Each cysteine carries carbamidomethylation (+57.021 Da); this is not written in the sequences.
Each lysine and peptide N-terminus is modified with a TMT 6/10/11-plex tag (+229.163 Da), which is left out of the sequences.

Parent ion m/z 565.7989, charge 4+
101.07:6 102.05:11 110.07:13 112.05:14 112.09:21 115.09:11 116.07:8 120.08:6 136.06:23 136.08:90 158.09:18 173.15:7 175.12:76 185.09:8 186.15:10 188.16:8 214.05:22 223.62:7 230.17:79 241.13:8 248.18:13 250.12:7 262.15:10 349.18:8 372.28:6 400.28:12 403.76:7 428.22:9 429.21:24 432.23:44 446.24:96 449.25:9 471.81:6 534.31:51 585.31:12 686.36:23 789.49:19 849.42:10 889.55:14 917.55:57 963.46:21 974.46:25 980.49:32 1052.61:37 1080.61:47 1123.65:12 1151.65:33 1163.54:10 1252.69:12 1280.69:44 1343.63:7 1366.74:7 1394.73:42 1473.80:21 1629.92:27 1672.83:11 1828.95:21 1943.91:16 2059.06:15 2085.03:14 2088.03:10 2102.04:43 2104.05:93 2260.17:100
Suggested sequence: SDKQYAENYTRPSSR 99%
Molecular formula: C91[13C]8H156N26[15N]2O32 | Theoretical neutral mass: 2259.1650 Da | Matched intensity: 67% | Cleavages seen: 11 of 14 | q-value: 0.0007 | Protein: Leucine-rich repeat flightless-interacting protein 2 (LRRFIP2, Q9Y608) | Organism: Homo sapiens | Observed mass: 2259.166 Da
Peaks accounted for:
imm. Q: 101.07
imm. E: 102.05
imm. R-NH3: 112.09
imm. Y: 136.08
y1-NH3: 158.09
y1: 175.12
internal-PS: 185.09
y4++: 223.62
intact tag: 230.17
y2: 262.15
y3: 349.18
y4-H2O: 428.22
y4-NH3: 429.21
b2: 432.23
y4: 446.24
y5-NH3: 585.31
y6-NH3: 686.36
b3: 789.49
y7-NH3: 849.42
a4: 889.55
b4: 917.55
y8-NH3: 963.46
y8: 980.49
a5: 1052.61
b5: 1080.61
a6: 1123.65
b6: 1151.65
y10-NH3: 1163.54
a7: 1252.69
b7: 1280.69
y11: 1343.63
a8: 1366.74
b8: 1394.73
y13: 1828.95
precursor: 2260.17

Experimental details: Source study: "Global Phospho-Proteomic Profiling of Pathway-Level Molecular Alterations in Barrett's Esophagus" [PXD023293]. The specimen is from Homo sapiens. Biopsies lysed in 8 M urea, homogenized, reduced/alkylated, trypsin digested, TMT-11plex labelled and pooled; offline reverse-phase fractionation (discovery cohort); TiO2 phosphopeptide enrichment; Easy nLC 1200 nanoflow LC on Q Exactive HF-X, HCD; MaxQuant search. Sample details: material: esophageal biopsy; multiplexed: Barrett's esophagus, paired adjacent normal and non-Barrett's control biopsies. Protein digestion was performed with trypsin. MS/MS acquired on Q Exactive HF-X. Fragments with a clear isotope pattern were recalculated as singly charged ions.